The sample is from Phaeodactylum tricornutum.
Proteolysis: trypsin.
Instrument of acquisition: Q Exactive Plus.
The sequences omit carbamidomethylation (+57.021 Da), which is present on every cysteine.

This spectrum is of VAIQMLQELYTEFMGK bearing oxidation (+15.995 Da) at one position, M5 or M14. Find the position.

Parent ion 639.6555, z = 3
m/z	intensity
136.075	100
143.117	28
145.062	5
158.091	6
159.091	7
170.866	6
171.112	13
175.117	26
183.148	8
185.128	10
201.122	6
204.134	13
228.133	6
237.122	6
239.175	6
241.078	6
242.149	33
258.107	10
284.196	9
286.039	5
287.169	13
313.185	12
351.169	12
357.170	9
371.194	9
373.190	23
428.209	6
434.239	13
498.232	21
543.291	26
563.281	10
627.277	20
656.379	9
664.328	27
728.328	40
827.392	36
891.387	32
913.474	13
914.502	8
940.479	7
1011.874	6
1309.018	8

M14 accounts for b5 at 543.291, y6 at 728.328 and y7 at 891.387, which M5 cannot do. Answer: M14 (VAIQMLQELYTEFM[+15.9949]GK).

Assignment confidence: 99%
Peaks accounted for: 136.08 -> immonium Y, 143.12 -> a2, 171.11 -> b2, 185.13 -> AI internal, 204.13 -> y2, 242.15 -> IQ internal, 258.11 -> QE internal, 284.20 -> b3, 287.17 -> y3-CH4SO, 313.19 -> AIQ internal, 351.17 -> y3, 373.19 -> IQM internal, 434.24 -> y4-CH4SO, 498.23 -> y4, 543.29 -> b5, 563.28 -> y5-CH4SO, 627.28 -> y5, 656.38 -> b6, 664.33 -> y6-CH4SO, 728.33 -> y6, 827.39 -> y7-CH4SO, 891.39 -> y7, 913.47 -> b8, 940.48 -> y8-CH4SO